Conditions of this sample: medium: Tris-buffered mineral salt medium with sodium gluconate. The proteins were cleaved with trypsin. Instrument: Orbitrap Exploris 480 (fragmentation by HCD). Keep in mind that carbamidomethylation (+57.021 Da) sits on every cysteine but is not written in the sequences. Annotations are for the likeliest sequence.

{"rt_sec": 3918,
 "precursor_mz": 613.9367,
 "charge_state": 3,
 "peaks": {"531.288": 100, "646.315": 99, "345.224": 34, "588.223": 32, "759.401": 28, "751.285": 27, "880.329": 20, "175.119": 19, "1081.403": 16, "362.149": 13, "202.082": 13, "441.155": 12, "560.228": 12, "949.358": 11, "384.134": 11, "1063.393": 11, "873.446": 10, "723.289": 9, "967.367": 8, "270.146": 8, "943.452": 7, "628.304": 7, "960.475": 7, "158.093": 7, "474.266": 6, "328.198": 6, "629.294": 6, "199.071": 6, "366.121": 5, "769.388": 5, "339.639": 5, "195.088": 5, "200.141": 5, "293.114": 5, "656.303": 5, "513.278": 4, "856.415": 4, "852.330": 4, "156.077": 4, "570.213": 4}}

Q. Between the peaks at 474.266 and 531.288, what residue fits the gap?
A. The spacing of 57.022 matches glycine (G), whose residue mass is 57.021.

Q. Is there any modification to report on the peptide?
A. No modifications to list.

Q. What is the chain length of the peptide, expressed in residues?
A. 16 residues in total.

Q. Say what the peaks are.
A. y1 +R = 175.119 | y3 +GL = 345.224 | y4 +E = 474.266 | y5 +G = 531.288 | y6 +D = 646.315 | y7 +L = 759.401 | y8 +N = 873.446 | y9 +S = 960.475 | b3 +MDH = 384.134 | b4 +G = 441.155 | b5 +F = 588.223 | b6 +Y = 751.285 | b7 +E = 880.329 | b8 +S = 967.367 | b9 +N = 1081.403 | y1-NH3 = 158.093 | y3-NH3 = 328.198 | y5-H2O = 513.278 | y6-H2O = 628.304 | y6-NH3 = 629.294 | y8-NH3 = 856.415 | y9-NH3 = 943.452 | b3-H2O = 366.121 | b5-H2O = 570.213 | b8-H2O = 949.358 | b9-H2O = 1063.393 | a5 = 560.228 | a6 = 723.289 | a7 = 852.330 | int(HG) = 195.088 | int(SN) = 202.082 | int(YE) = 293.114

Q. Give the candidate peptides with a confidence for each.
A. MDHGFYESNLDGEGLR [almost certain]

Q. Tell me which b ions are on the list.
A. b3, b4, b5, b6, b7, b8 and b9.

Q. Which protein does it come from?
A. 6,7-dimethyl-8-ribityllumazine synthase (ribH, Q1LJV9), residues 1 to 16.

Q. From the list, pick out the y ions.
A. y1, y3, y4, y5, y6, y7, y8 and y9.

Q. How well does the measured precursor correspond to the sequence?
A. The error is -0.6 ppm, given a calculated m/z of 613.9371.